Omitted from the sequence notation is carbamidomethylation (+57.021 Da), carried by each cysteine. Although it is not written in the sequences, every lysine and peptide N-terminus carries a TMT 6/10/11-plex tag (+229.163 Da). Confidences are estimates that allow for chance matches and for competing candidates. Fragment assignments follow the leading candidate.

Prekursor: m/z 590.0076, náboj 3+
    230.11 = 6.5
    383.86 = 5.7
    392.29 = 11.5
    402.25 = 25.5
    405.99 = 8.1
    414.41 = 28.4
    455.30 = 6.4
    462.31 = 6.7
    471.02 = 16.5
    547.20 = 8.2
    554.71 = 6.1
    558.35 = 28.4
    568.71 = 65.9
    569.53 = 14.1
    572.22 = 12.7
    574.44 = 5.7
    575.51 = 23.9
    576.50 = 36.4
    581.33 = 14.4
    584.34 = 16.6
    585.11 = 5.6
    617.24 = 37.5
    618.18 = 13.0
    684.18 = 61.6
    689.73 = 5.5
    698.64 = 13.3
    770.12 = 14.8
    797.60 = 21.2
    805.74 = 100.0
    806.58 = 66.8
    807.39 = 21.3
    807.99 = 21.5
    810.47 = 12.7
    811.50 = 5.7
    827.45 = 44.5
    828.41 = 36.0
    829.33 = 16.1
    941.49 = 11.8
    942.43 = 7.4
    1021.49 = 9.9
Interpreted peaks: 402.25 (b2); 471.02 (y6^2+); 576.50 (y8^2+); 584.34 (prec-18^3+); 617.24 (b4); 618.18 (b4 iso1); 684.18 (y10^2+); 698.64 (b9^2+); 797.60 (b11^2+); 810.47 (y5-17 or b6-18); 827.45 (y5); 941.49 (b7); 942.43 (b7 iso1)
What it could be:
1. GDTNPNIPKPTR 99%
Modified residues: only the fixed ones | Chemical formula: C71[13C]8H132N20[15N]2O23 | Theoretical neutral mass: 1767.0045 Da | Mass error: -2.0 ppm | Explained intensity: 36% | Backbone bonds with an ion: 6 of 11 | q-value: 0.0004 | Protein match: Carnitine O-palmitoyltransferase 1, liver isoform (Cpt1a, P32198) | Residues: 506-517 | Taxon: Rattus norvegicus | Precursor neutral mass: 1767.001 Da

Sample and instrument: Species sampled: Rattus norvegicus. Recorded for this sample: strain: Han Wistar (RjHan:WI); time: 12 weeks on diet; diet: CDAA and CSAA animals mixed in one TMT plex. Digestion of the proteins employed trypsin. Fragmentation by CID; spectra measured on Orbitrap Fusion Lumos. Fragment masses are of low resolution, good to about 0.5 m/z.